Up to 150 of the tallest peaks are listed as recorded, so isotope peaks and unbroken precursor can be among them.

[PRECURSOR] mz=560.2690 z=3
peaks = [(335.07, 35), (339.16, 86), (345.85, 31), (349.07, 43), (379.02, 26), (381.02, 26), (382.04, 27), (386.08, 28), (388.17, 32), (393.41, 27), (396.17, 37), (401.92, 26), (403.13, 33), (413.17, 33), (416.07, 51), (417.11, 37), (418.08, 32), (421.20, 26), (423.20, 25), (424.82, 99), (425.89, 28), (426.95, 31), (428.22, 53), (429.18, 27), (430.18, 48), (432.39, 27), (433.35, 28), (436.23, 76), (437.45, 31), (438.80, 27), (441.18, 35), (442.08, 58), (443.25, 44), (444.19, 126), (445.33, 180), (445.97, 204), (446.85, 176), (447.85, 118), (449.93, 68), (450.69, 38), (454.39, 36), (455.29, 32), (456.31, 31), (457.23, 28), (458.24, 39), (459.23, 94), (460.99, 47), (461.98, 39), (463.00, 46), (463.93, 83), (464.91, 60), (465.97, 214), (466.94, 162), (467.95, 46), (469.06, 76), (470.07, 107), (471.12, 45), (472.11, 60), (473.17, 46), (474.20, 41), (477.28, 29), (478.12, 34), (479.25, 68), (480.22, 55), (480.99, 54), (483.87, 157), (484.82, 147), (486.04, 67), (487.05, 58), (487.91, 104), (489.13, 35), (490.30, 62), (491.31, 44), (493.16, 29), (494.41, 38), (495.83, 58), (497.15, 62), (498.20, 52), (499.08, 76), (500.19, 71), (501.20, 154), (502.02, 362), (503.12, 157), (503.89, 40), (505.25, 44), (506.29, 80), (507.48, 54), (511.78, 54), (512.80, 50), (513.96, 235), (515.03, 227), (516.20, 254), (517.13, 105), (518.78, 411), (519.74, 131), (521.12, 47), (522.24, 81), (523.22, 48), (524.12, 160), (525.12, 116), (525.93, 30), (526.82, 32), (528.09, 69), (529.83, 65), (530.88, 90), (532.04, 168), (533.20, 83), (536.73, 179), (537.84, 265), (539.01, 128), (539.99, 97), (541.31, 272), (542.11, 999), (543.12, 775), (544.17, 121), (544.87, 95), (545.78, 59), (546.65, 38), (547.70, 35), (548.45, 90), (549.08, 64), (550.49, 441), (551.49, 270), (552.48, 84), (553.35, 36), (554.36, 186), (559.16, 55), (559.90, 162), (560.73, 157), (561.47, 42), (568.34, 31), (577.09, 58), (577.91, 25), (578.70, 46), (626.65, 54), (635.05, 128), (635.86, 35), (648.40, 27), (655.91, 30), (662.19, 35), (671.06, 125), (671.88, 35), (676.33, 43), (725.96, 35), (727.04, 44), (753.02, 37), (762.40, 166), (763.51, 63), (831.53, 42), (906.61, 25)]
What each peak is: -
Assignment: no reliable match
Measured neutral mass: 1677.785 Da

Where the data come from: Sample origin: Mus musculus. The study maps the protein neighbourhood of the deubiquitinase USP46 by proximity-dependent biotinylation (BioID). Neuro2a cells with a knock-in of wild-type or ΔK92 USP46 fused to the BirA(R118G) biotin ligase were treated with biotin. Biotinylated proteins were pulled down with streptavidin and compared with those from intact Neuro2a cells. Conditions of this sample: strain: Neuro2a; material: cells; treatment: biotin; extract: streptavidin pull-down, SDS-PAGE gel slice, in-gel trypsin digest; method: nanoLC C18, LTQ-Orbitrap Velos Pro, data-dependent CID. Enzymatic digestion was performed using trypsin. MS2 resolution: low (0.5 m/z tolerance).